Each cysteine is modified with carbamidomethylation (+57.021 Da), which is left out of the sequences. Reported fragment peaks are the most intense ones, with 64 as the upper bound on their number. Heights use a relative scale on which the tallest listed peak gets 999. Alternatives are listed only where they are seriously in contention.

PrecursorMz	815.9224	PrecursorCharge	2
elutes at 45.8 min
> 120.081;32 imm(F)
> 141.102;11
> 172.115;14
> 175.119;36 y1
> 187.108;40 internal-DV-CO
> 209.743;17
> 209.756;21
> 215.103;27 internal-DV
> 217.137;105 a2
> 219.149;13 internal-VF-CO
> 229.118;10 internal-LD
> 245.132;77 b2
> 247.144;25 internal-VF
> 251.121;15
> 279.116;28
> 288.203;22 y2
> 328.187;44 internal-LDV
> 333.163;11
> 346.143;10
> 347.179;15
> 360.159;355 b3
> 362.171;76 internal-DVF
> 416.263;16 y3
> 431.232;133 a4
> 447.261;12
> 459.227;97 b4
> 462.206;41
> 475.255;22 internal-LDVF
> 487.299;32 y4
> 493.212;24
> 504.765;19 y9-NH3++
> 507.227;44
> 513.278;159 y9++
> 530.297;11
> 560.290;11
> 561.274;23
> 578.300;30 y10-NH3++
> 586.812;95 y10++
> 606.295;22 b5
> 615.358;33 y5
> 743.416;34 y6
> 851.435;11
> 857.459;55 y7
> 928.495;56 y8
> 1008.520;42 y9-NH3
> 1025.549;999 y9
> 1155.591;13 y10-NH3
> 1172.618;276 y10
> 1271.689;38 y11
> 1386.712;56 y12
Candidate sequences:
1. MLDVFPANQQAQIR (very strong, 99%)
Elemental formula: C71H115N21O21S
Monoisotopic mass: 1629.8297 Da
Intensity explained: 91%
Bond coverage: 12 of 13
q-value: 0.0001
Source protein: Twitching motility protein (pilT, P74463)
Residues: 244-257
Taxon: Synechocystis sp.
Precursor neutral mass: 1629.830 Da

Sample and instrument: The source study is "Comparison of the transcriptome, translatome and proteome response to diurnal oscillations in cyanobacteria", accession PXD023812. Species: Synechocystis sp. PCC 6803 substr. GT-I. Conditions of this sample: strain: PCC 6803 substrain GT-I; material: cells; medium: BG-11; setting: turbidostat photobioreactor, artificial day-night light regime, 7% CO2. The protein sample was treated with trypsin for digestion. Fragmentation: HCD; instrument: Q Exactive HF.